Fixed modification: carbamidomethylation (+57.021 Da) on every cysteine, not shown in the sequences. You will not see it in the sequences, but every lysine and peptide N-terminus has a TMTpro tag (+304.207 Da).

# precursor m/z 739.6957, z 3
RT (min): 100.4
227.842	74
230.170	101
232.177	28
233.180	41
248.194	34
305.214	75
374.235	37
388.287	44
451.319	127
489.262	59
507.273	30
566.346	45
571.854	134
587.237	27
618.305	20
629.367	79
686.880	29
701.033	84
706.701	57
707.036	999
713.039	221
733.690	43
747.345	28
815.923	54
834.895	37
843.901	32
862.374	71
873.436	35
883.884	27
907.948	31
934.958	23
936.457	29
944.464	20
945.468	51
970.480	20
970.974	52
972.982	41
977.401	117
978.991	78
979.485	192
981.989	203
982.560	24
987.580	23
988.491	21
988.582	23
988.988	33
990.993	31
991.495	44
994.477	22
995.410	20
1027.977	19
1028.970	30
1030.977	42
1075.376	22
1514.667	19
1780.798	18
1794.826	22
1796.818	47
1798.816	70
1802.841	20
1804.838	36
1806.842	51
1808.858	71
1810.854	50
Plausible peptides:
1. S(+79.97)DEEDDSGKDK, 0.99
PTMs: phosphorylation on S1
Intensity explained: 47%
Precursor neutral mass: 2216.065 Da
Explained peaks: 305.214 [intact tag]; 451.319 [y1]; 489.262 [b2-H3PO4]; 566.346 [y2]; 571.854 [y5++]; 587.237 [b2]; 618.305 [b3-H3PO4]; 629.367 [y6++]; 686.880 [y7++]; 707.036 [precursor-H3PO4+++]; 733.690 [precursor-H2O+++]; 747.345 [b4-H3PO4]; 815.923 [y9++]; 834.895 [b10-H3PO4++]; 862.374 [b5-H3PO4]; 873.436 [y10++]; 883.884 [b10++]; 977.401 [b6-H3PO4]; 1075.376 [b6]

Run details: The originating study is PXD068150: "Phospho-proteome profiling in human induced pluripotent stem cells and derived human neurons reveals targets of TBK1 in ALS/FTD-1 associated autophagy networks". This one is from Homo sapiens. Proteins were digested with trypsin. Fragmentation technique: HCD.